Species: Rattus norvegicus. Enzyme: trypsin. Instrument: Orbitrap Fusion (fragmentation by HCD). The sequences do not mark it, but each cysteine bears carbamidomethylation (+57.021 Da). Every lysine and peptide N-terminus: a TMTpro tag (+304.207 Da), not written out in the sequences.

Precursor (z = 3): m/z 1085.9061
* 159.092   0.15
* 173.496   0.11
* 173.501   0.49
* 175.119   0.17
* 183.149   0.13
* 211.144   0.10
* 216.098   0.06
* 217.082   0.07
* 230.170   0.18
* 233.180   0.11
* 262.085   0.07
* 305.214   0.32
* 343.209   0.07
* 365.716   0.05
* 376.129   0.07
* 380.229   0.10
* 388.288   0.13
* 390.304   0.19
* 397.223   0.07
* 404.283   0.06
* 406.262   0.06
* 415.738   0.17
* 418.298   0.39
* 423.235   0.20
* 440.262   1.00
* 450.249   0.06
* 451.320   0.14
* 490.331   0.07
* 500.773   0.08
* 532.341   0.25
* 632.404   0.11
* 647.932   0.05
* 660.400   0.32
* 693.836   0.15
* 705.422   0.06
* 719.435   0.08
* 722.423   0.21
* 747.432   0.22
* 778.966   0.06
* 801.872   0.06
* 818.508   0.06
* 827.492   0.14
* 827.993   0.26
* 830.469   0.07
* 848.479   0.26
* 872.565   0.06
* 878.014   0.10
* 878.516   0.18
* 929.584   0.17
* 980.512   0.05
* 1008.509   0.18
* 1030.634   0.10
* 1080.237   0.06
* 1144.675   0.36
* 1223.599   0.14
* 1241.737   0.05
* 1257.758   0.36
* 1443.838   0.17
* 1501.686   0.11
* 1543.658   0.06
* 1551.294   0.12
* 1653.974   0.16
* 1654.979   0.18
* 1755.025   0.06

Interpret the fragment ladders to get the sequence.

Converting the precursor at m/z 1085.9061 (3+) to neutral mass gives 3254.696 Da.

y series from the C-terminal end, starting value H2O + H+ (19.018):
y1 175.119: +156.101 = R
y3 343.209: +168.090 = maybe A + P; order not shown
y4 440.262: +97.053 = P
y5 872.565: +432.303 = K(+304.21)
y6 929.584: +57.019 = G
y7 1030.634: +101.050 = T
y8 1144.675: +114.041 = N
y9 1257.758: +113.083 = L/I
y10 1443.838: +186.080 = W
y12 1653.974: +210.136 = maybe L/I + P; order not shown
y13 1755.025: +101.051 = T
From the last y ion to the whole peptide (MH+): 1500.68 = residues left unassigned

b series, reading in from the N-terminus, initial value a proton (1.007):
b1 418.298: +417.291 = L/I with the terminal +304.21
b2 532.341: +114.043 = N
b3 660.400: +128.059 = Q
b4 747.432: +87.032 = S
b5 848.479: +101.047 = T
b6 1008.509: +160.030 = C(+57.02)
b8 1223.599: +215.090 = maybe N + T, or Q + S; order not shown
b10 1501.686: +278.087 = maybe D + Y, or M + M(+15.99); order not shown

Reading, N- to C-terminus: LNQSTC{215.090}{278.087}T{210.136}WLNTGKP{168.090}R (unresolved stretches are given as masses). Any L could be I.

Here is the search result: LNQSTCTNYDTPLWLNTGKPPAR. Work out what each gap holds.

215.090: TN, 215.091 by calculation
278.087: YD, 278.090 by calculation
210.136: PL, 210.137 by calculation
168.090: PA, 168.090 by calculation
Peptide mass: 3254.700 Da (calculated).

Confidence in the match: 99%
What each peak is: y1+ (175.119), y3+ (343.209), y4+ (440.262), y5+ (872.565), y6+ (929.584), y7+ (1030.634), y8+ (1144.675), y9+ (1257.758), y10+ (1443.838), y10++ (722.423), y11++ (778.966), y12+ (1653.974), y12++ (827.492), y13+ (1755.025), y13++ (878.014), b1+ (418.298), b2+ (532.341), b3+ (660.400), b4+ (747.432), b5+ (848.479), b6+ (1008.509), b8+ (1223.599), b10+ (1501.686), y4-NH3+ (423.235), b5-H2O+ (830.469), a1+ (390.304), a3+ (632.404), a4+ (719.435), a6+ (980.512), prec-NH3+++ (1080.237), PL-CO internal (183.149), PL internal (211.144), QS internal (216.098), DT internal (217.082), TC internal (262.085), CTN internal (376.129), PLW internal (397.223), GK internal (490.331), NTGK internal (705.422), Imm-W (159.092), intact tag (305.214), y12++ isotope (827.993), y13++ isotope (878.516), y12+ isotope (1654.979)